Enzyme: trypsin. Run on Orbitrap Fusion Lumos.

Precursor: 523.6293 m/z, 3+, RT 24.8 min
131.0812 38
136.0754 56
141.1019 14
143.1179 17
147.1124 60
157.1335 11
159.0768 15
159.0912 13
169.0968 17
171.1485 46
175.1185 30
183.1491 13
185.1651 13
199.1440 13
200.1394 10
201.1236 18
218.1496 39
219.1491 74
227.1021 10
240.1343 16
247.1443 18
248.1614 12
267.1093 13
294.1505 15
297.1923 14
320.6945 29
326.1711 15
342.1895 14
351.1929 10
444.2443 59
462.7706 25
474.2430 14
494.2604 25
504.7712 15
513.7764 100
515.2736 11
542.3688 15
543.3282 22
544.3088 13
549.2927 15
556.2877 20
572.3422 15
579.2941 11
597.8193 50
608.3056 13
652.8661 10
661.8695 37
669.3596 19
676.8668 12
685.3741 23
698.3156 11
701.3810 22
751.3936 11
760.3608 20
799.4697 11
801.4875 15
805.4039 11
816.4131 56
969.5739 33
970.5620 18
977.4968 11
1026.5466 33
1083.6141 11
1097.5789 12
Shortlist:
1. FVKPAPIDEKPEAK (high, 99%)
Formula: C73H117N17O21
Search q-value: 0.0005
Precursor neutral mass: 1567.866 Da
Fragment annotation: 141.1019 int(PA-CO), 147.1124 y1, 169.0968 int(PA), 200.1394 y2-H2O, 201.1236 y2-NH3, 218.1496 y2, 219.1491 a2, 227.1021 int(PE), 247.1443 b2, 297.1923 int(KPA), 320.6945 b6(2+), 326.1711 int(PID), 342.1895 y6-H2O(2+), 351.1929 y6(2+), 444.2443 y4, 494.2604 int(PAPID), 504.7712 y9-H2O(2+), 513.7764 y9(2+), 543.3282 b5, 549.2927 y10(2+), 572.3422 y5, 597.8193 y11(2+), 652.8661 y12-H2O(2+), 661.8695 y12(2+), 701.3810 y6, 816.4131 y7, 1026.5466 y9, 1097.5789 y10